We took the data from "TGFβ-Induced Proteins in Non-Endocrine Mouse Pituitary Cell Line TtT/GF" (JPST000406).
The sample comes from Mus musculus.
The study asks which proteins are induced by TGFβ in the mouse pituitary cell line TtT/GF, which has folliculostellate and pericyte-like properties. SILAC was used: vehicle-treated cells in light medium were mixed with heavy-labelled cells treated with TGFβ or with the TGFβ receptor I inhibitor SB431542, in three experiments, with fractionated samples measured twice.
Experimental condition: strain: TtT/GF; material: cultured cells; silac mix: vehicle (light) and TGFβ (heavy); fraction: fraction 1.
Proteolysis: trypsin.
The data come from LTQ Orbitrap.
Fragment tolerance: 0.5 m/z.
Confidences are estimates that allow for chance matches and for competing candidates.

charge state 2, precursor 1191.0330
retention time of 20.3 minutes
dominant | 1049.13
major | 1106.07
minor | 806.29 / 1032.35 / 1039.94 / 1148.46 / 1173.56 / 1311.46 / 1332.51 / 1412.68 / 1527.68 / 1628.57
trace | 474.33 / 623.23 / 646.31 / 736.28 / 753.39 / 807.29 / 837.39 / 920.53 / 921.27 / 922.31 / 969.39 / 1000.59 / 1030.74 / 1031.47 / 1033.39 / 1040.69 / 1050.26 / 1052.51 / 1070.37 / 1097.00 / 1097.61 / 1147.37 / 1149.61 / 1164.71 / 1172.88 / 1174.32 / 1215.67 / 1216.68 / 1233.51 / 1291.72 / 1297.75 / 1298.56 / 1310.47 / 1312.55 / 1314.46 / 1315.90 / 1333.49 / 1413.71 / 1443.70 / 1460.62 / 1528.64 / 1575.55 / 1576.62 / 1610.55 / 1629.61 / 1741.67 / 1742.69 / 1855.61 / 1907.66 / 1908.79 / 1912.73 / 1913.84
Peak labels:
- 646.31: y6
- 806.29: y7 +C(cam)
- 921.27: y8 +D
- 1148.46: y10 +VQ
- 1311.46: y11 +Y
- 1412.68: y12 +T
- 1527.68: y13 +D
- 1628.57: y14 +T
- 1741.67: y15 +L
- 1912.73: y17 +GN
- 1049.13: y19++ +PS
- 1106.07: y20++ +N
- 753.39: b8
- 969.39: b10 +TD
- 1070.37: b11 +T
- 1233.51: b12 +Y
- 1332.51: b13 +V
- 1460.62: b14 +Q
- 1575.55: b15 +D
- 1907.66: b18 +C(cam)GD
- 1032.35: y9-NH3
- 1610.55: y14-H2O
- 1039.94: y19-H2O++
- 623.23: b7-NH3
- 736.28: b8-NH3
- 837.39: b9-NH3
- 1052.51: b11-H2O
- 1314.46: b13-H2O
- 1443.70: b14-NH3
- 807.29: y7 iso1
- 922.31: y8 iso1
- 1033.39: y9-NH3 iso1
- 1149.61: y10 iso1
- 1312.55: y11 iso1
- 1333.49: b13 iso1
- 1413.71: y12 iso1
- 1528.64: y13 iso1
- 1576.62: b15 iso1
- 1629.61: y14 iso1
- 1742.69: y15 iso1
- 1908.79: b18 iso1
- 1913.84: y17 iso1
Plausible peptides: {"VANPSGNLTDTYVQDC(cam)GDGTYK(+6)": "99%"}
Molecular formula: C93[13C]6H151N27O39S | Calculated monoisotopic mass: 2380.0584 Da | Precursor mass error: -2.9 ppm | Cleavages seen: 14 of 21 | Source protein: Filamin-A (Flna, Q8BTM8) | Taxon: Mus musculus | Neutral mass: 2380.051 Da | Stretches of unproven order: V1-A2, P4-S5, G6-N7, G17-D18, G19-K22